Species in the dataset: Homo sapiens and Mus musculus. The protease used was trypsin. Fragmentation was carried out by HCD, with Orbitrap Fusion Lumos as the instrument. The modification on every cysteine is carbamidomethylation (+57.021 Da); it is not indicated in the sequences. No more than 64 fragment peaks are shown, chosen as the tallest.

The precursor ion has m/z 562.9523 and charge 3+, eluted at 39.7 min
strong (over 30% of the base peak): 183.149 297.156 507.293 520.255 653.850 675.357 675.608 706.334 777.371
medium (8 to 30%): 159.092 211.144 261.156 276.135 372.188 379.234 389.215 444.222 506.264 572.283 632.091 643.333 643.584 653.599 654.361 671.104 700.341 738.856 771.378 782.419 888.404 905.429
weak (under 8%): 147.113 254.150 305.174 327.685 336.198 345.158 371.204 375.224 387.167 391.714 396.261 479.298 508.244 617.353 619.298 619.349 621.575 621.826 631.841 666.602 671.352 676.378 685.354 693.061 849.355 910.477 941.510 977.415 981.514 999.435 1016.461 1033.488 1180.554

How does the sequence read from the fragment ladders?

The precursor, m/z 562.9523 with charge state 3+, has neutral mass 1685.835 Da.

Take water plus a proton (19.018) as the start and read the y series from the C-terminus:
y1 147.113: +128.095 = K
y2 261.156: +114.043 = N
y3 389.215: +128.059 = Q
y4 520.255: +131.040 = M
y5 706.334: +186.079 = W
y6 777.371: +71.037 = A
y7 905.429: +128.058 = Q
y8 1033.488: +128.059 = Q
y9 1180.554: +147.066 = F
MH+ exceeds the last y ion by 506.29, corresponding to a stretch of undetermined residues

b ions read from the N-terminal end; the starting point is a proton (1.007):
b2 211.144: +210.137 = tentatively L/I + P, order unknown
b4 379.234: +168.090 = tentatively A + P, order unknown
b5 507.293: +128.059 = Q
b6 654.361: +147.068 = F
b7 782.419: +128.058 = Q
b8 910.477: +128.058 = Q
b9 981.514: +71.037 = A

Reading, N- to C-terminus: [gap 210.137][gap 168.090]QFQQAWMQNK (unresolved stretches are given as masses).

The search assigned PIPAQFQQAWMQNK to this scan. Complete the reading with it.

210.137 Da is PI, whose residues add up to 210.137.
168.090 Da is PA, whose residues add up to 168.090.
Whole peptide: calculated 1685.835 Da, measured 1685.835.

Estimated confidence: 0.99
Labelled peaks: y1 at 147.113, immonium W at 159.092, a2 at 183.149, b2 at 211.144, y2 at 261.156, int(QF) at 276.135, int(PAQ) at 297.156, y5-17^2+ at 345.158, y3-18 at 371.204, y3-17 at 372.188, b4 at 379.234, y3 at 389.215, int(PAQF) at 444.222, a5 at 479.298, b5 at 507.293, y4 at 520.255, int(PAQFQ) at 572.283, b6 at 654.361, int(PAQFQQ) at 700.341, y5 at 706.334, y12^2+ at 738.856, y6 at 777.371, b7 at 782.419, y7-17 at 888.404, y7 at 905.429, b8 at 910.477, b9 at 981.514, y8-17 at 1016.461, y8 at 1033.488, y9 at 1180.554